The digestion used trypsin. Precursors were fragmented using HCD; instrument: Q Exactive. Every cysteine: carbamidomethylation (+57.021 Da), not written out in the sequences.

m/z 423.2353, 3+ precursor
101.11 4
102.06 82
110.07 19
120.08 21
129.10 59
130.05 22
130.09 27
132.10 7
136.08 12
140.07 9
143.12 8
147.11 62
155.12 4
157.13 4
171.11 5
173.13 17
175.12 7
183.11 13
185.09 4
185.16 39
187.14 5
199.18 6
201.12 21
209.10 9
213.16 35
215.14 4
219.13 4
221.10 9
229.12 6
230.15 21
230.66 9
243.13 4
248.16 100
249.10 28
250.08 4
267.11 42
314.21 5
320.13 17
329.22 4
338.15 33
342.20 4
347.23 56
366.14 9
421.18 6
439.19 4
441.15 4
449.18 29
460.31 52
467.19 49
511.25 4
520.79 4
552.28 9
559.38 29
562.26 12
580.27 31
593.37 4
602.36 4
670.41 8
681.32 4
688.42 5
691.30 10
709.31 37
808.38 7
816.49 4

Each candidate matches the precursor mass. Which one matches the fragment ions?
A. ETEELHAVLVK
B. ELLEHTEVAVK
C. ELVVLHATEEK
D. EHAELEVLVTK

Option D. Compare the matched b and y ions: 1 for A, 2 for B, 3 for C and 13 for D.

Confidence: 99%
Matched peaks:
147.11	y1
248.16	y2
347.23	y3
460.31	y4
230.66	y4^2+
559.38	y5
688.42	y6
267.11	b2
338.15	b3
467.19	b4
580.27	b5
709.31	b6
808.38	b7
129.10	y1-H2O
130.09	y1-NH3
230.15	y2-H2O
329.22	y3-H2O
670.41	y6-H2O
249.10	b2-H2O
320.13	b3-H2O
449.18	b4-H2O
562.26	b5-H2O
691.30	b6-H2O
102.06	a1
439.19	a4
552.28	a5
681.32	a6
173.13	internal VT-CO
183.11	internal VT-H2O
185.16	internal VL-CO
201.12	internal VT
209.10	internal HA
213.16	internal VL
215.14	internal EL-CO
229.12	internal EV
243.13	internal EL
314.21	internal LVT
342.20	internal LEV
101.11	immonium K
110.07	immonium H